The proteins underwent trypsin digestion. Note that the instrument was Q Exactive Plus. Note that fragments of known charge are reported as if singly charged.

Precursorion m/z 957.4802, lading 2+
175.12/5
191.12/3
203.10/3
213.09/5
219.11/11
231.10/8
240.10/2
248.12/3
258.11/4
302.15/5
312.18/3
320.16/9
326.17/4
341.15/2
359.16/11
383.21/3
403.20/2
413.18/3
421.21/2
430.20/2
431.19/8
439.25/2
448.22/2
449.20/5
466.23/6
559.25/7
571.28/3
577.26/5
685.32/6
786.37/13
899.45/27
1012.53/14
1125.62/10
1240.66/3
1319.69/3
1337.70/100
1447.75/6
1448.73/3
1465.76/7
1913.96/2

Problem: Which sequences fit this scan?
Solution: FATEQPDLILTNGMAHR [99%]

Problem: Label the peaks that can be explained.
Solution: 175.12 = y1; 191.12 = a2; 203.10 = int TE-CO; 213.09 = int PD; 219.11 = b2; 231.10 = int TE; 240.10 = int EQ-H2O; 258.11 = int EQ; 302.15 = b3-H2O; 312.18 = y2; 320.16 = b3; 326.17 = int PDL; 341.15 = int QPD; 359.16 = int TEQ; 383.21 = y3; 421.21 = a4; 431.19 = b4-H2O; 439.25 = int PDLI; 449.20 = b4; 559.25 = b5-H2O; 571.28 = y5; 577.26 = b5; 685.32 = y6; 786.37 = y7; 899.45 = y8; 1012.53 = y9; 1125.62 = y10; 1319.69 = y12-H2O; 1337.70 = y12; 1447.75 = y13-H2O; 1448.73 = y13-NH3; 1465.76 = y13; 1913.96 = prec